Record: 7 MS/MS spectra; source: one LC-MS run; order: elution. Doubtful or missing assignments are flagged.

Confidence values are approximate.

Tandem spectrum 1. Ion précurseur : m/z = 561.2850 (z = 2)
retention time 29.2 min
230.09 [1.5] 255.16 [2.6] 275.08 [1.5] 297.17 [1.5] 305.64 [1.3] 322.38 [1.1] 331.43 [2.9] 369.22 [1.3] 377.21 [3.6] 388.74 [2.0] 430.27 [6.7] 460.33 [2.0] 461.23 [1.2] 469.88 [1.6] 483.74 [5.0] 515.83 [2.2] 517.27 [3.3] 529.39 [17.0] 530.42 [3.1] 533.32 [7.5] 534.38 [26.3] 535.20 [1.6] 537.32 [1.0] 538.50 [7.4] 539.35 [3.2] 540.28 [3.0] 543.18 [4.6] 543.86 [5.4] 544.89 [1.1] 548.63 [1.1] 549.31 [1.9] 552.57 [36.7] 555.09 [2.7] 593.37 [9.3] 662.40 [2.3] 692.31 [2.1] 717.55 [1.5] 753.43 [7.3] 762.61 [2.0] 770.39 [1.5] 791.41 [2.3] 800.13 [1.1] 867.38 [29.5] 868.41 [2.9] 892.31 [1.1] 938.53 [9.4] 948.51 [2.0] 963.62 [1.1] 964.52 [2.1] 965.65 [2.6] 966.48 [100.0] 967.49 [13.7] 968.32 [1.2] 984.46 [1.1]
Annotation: y2+ 255.16; y3+ 369.22; y4+ 529.39; y5+ 692.31; y6+ 791.41; b2+ 430.27; b3+ 593.37; b4+ 753.43; b5+ 867.38; b6+ 966.48; a6+ 938.53; prec-H2O++ 552.57; y4+ isotope 530.42; b5+ isotope 868.41; b6+ isotope 967.49
Top hit: [TMT6plex]-TVYC[Carbamidomethyl]NVH
Conf.: 0.99
PTMs: a TMT 6/10/11-plex tag on the N-terminus and carbamidomethylation on C4

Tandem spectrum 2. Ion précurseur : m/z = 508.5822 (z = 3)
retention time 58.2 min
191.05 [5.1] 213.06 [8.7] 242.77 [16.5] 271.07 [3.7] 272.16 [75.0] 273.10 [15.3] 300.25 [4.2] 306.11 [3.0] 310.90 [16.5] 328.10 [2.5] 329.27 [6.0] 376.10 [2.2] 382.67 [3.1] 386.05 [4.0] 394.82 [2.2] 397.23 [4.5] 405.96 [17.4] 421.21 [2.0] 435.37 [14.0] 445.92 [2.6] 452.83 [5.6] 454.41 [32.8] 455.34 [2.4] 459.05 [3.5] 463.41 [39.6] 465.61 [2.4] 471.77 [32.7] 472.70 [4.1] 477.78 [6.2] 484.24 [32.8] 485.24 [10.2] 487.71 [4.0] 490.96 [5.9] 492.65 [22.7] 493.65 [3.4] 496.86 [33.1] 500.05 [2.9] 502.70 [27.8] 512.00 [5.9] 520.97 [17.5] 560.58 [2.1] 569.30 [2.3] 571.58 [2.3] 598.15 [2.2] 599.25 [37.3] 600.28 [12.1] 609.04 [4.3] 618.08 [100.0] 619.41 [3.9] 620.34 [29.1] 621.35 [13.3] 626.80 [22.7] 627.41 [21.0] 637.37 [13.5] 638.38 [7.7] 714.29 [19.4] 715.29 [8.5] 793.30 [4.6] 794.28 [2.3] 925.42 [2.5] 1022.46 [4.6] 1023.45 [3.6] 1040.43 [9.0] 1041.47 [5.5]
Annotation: y2+ 272.16; y4+ 484.24; y4++ 242.77; y5+ 599.25; y5++ 300.25; y6+ 714.29; y7++ 452.83; y9++ 598.15; b1+ 329.27; b3+ 620.34; b3++ 310.90; b5+ 925.42; b5++ 463.41; b6+ 1040.43; b6++ 520.97; b7++ 569.30; b8++ 626.80; b5-H2O++ 454.41; b6-H2O+ 1022.46; b8-H2O++ 618.08; prec-H2O+++ 502.70; y4+ isotope 485.24; y5+ isotope 600.28; b3+ isotope 621.35; y6+ isotope 715.29; b6+ isotope 1041.47
Top hit: [TMT6plex]-VYQW[Trp->Kynurenin]DDPDPR
Conf.: 0.90
PTMs: a TMT 6/10/11-plex tag on the N-terminus and oxidation to kynurenine on W4

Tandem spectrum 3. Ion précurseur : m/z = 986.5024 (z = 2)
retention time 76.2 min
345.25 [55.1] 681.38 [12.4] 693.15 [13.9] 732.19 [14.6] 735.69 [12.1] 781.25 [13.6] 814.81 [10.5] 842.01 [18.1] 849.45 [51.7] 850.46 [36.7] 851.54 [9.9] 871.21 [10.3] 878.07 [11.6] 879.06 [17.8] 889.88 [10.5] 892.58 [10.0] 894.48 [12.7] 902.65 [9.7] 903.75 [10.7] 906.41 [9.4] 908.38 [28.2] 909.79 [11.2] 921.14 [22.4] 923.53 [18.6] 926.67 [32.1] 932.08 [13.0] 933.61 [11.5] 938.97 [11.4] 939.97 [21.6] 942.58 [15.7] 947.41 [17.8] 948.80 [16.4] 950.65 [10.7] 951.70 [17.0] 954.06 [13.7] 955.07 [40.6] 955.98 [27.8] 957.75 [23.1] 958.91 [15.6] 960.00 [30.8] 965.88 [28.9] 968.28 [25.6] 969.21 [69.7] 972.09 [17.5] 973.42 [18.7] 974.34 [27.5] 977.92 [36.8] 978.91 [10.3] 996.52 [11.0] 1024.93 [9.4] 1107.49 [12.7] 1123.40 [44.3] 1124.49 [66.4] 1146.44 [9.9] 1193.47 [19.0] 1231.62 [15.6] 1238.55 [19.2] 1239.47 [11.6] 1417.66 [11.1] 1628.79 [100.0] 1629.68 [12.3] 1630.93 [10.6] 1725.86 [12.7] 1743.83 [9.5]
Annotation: y6+ 681.38; y8+ 894.48; y10+ 1123.40; y11+ 1238.55; b1+ 345.25; b5+ 849.45; prec-H2O++ 977.92; y11+ isotope 1239.47
Top hit: [TMT6plex]-N[Deamidated]YILDQTNVYGSAQR
Conf.: 0.35

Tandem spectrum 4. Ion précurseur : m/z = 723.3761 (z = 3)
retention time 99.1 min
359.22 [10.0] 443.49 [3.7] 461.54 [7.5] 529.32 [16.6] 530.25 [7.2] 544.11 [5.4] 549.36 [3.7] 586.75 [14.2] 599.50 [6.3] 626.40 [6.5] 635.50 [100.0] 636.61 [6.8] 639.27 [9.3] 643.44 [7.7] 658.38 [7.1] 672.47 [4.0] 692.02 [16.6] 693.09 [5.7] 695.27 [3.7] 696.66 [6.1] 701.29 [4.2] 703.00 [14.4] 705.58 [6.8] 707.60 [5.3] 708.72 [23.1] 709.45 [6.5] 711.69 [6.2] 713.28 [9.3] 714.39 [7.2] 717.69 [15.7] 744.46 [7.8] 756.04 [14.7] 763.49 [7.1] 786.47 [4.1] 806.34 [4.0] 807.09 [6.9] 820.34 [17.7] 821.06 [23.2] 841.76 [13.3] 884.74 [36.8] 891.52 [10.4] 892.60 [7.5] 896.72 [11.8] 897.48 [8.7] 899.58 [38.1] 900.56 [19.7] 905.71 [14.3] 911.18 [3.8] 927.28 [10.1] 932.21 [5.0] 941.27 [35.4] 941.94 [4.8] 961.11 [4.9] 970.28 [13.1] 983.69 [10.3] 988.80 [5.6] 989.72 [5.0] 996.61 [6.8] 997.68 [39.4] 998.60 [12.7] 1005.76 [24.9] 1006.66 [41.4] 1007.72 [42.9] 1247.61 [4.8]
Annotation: y4+ 529.32; y5+ 658.38; y6+ 786.47; y7+ 899.58; y11++ 639.27; y12++ 713.28; y13++ 763.49; y15++ 841.76; y16++ 905.71; b1+ 359.22; b4+ 643.44; b5+ 744.46; b6+ 891.52; b10++ 635.50; b11++ 692.02; b12++ 756.04; b13++ 820.34; b14++ 884.74; b15++ 941.27; b16++ 997.68; y16-H2O++ 896.72; prec-H2O+++ 717.69; y4+ isotope 530.25; b6+ isotope 892.60; y7+ isotope 900.56
Top hit: [TMT6plex]-EQGVTFPSGDIQEQLIR + a sodium ion in place of a proton (+21.982 Da) (site open)
Conf.: 0.90

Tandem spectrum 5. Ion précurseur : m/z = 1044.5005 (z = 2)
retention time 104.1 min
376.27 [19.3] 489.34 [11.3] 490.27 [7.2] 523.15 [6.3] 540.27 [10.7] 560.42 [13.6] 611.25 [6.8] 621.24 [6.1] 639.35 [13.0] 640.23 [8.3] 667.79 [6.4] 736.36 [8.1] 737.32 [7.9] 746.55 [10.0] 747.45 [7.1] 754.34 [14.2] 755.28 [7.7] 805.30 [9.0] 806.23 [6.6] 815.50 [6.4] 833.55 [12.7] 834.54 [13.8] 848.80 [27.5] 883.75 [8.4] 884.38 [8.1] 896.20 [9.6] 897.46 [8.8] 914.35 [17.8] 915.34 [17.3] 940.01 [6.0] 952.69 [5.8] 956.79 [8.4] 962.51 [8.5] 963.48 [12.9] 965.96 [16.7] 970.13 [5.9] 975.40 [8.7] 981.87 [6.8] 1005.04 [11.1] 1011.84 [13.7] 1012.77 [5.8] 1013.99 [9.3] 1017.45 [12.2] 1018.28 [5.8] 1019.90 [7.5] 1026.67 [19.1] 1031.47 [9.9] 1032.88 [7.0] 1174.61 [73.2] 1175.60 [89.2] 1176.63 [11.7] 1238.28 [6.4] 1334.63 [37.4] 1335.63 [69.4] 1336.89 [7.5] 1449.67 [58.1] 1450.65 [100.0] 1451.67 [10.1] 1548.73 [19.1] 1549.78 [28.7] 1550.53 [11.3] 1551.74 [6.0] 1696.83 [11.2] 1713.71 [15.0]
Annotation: y1+ 376.27; y2+ 489.34; y3+ 560.42; y4+ 746.55; y5+ 833.55; y6+ 962.51; y8+ 1174.61; y9+ 1334.63; y9++ 667.79; y10+ 1449.67; y11+ 1548.73; y13++ 884.38; y14++ 965.96; b5+ 540.27; b6+ 639.35; b7+ 754.34; b8+ 914.35; y5-H2O+ 815.50; b5-NH3+ 523.15; b6-H2O+ 621.24; b7-H2O+ 736.36; a6+ 611.25; b7+ isotope 755.28
Top hit: TGYAFVDC[Carbamidomethyl]PDESWALK[TMT6plex]
Conf.: 0.99
PTMs: carbamidomethylation on C8 and a TMT 6/10/11-plex tag on K16

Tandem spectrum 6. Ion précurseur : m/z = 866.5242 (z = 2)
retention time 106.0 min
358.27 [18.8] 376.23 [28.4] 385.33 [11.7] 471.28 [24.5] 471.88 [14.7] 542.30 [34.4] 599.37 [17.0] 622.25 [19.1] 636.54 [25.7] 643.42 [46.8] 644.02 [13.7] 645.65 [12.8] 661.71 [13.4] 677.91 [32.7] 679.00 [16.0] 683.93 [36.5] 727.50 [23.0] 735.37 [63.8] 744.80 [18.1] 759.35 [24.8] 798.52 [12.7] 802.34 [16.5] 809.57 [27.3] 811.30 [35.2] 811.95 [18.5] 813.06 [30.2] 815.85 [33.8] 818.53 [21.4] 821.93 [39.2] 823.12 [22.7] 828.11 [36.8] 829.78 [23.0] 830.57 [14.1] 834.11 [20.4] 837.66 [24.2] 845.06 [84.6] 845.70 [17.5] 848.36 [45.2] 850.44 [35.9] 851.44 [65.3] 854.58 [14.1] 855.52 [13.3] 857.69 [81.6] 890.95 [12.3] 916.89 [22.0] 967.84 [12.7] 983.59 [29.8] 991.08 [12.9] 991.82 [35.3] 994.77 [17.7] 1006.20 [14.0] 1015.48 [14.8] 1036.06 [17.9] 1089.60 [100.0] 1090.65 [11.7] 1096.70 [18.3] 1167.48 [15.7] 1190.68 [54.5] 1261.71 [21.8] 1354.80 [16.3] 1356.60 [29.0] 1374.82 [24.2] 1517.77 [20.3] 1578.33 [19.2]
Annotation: y1+ 376.23; y3+ 636.54; y7+ 1089.60; y8+ 1190.68; y9+ 1261.71; y10+ 1374.82; b2+ 471.28; b3+ 542.30; b4+ 643.42; b6+ 854.58; b7+ 983.59; b8+ 1096.70; b10+ 1356.60; b1+ or y1-H2O+ 358.27; prec-H2O++ 857.69; y7+ isotope 1090.65
Top hit: [TMT6plex]-QLATPNEIFLK[TMT6plex]
Conf.: 0.99
PTMs: a TMT 6/10/11-plex tag on the N-terminus and a TMT 6/10/11-plex tag on K11

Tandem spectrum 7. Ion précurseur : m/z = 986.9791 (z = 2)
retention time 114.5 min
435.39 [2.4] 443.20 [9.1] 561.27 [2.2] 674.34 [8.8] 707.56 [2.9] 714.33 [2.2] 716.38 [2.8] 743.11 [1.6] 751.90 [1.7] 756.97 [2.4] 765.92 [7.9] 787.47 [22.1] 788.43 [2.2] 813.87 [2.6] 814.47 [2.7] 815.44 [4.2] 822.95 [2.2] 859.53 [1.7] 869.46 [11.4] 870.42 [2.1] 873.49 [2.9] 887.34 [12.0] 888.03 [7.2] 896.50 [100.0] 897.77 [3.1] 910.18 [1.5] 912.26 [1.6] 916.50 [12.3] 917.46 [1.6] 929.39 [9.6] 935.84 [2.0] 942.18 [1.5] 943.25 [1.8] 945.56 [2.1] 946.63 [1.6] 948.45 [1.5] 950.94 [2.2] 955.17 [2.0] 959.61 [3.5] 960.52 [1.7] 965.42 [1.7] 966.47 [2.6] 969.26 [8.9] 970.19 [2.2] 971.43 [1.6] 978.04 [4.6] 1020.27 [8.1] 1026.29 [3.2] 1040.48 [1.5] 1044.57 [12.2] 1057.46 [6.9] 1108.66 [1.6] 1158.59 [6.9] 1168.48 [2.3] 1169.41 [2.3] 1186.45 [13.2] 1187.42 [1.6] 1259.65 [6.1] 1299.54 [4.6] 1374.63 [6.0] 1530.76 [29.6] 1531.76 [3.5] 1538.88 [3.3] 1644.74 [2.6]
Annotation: y3+ 443.20; y6+ 714.33; y7+ 815.44; y8+ 929.39; y9+ 1057.46; y10+ 1186.45; y11+ 1299.54; b3+ 561.27; b4+ 674.34; b5+ 787.47; b6+ 916.50; b7+ 1044.57; b8+ 1158.59; b9+ 1259.65; b10+ 1374.63; b12+ 1530.76; b13+ 1644.74; y10-H2O+ 1168.48; y10-NH3+ 1169.41; prec-H2O++ 978.04; b5+ isotope 788.43; b6+ isotope 917.46; y10+ isotope 1187.42; b12+ isotope 1531.76
Top hit: [TMT6plex]-AEMIIEQNTDGVNFY
Conf.: 0.99
PTMs: a TMT 6/10/11-plex tag on the N-terminus

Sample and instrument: The sample is from Homo sapiens. The sample: fraction: 18. The digesting enzyme was trypsin. Run on Orbitrap Fusion Lumos, fragmented with CID. Fragment m/z values are accurate only to about 0.5.